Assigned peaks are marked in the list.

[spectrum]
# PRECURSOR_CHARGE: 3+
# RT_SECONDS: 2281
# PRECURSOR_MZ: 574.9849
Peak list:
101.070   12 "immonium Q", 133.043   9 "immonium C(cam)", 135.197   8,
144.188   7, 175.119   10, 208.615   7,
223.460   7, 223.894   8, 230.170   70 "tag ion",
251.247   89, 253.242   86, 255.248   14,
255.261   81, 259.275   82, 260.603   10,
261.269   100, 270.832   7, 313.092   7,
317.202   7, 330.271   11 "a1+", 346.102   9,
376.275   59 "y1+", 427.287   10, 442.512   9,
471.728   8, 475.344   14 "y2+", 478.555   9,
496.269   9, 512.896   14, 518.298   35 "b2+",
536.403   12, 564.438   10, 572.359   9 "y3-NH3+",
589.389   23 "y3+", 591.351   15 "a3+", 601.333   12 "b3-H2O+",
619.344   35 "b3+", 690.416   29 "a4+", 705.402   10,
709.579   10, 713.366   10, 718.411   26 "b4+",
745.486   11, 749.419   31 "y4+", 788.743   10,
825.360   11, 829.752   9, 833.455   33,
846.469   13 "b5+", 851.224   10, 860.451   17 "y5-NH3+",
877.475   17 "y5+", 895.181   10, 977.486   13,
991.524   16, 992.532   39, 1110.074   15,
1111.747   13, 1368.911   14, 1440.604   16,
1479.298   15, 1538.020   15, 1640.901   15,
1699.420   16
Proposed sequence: K[TMT6plex]C[Carbamidomethyl]TVQQC[Carbamidomethyl]NVK[TMT6plex]
Estimated probability: 95%
Could also be: -
Calculated mass: 1721.9322 Da; Precursor mass error: +0.4 ppm; Backbone bonds with an ion: 8 of 9; Measured neutral mass: 1721.933 Da

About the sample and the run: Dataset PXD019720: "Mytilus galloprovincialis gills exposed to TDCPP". Source organism: Mytilus galloprovincialis. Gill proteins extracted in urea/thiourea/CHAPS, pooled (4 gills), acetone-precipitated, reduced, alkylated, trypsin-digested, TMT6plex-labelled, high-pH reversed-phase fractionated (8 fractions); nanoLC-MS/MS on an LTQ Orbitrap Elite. Conditions of this sample: run type: fraction series; material: gills; mixed conditions: control, solvent control (acetone) and TDCPP 10 µg/L at 7 and 28 days; extract: high pH reversed-phase peptide fraction; fraction: fraction 4. Digestion: trypsin. Spectra from LTQ Orbitrap Elite.